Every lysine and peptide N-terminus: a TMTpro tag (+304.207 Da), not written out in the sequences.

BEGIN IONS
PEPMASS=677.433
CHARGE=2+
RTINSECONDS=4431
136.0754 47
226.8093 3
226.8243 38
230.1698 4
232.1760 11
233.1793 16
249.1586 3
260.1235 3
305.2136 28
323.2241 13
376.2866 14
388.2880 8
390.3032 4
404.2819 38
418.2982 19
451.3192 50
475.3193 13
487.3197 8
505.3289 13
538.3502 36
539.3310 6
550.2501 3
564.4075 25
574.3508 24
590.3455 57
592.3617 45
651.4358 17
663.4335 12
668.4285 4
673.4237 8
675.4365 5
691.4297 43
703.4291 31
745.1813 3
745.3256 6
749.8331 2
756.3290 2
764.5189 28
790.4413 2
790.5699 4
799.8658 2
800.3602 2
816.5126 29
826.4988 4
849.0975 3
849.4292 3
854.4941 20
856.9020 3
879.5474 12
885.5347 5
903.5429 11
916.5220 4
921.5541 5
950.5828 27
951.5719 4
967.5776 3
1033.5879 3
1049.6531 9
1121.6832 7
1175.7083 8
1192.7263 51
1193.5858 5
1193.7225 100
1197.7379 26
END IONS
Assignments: y1 (451.3192); y2 (538.3502); y3 (651.4358); y4 (764.5189); y5 (879.5474); y6 (950.5828); b1 (404.2819); b2 (475.3193); b3 (590.3455); b4 (703.4291); b5 (816.5126); b6 (903.5429); b6-H2O (885.5347); a1 (376.2866); a4 (675.4365); parent-H2O^2+ (668.4285); whole tag (305.2136)
Interpretation: VADLLSK
Est. probability: 99%
Other possibilities: none found
Calculated mass: 1352.8524 Da
Share of listed intensity explained: 39%
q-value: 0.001
Observed mass: 1352.851 Da
Stretches of unproven order: none

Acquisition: Digested with trypsin. Data acquired on Orbitrap Fusion Lumos.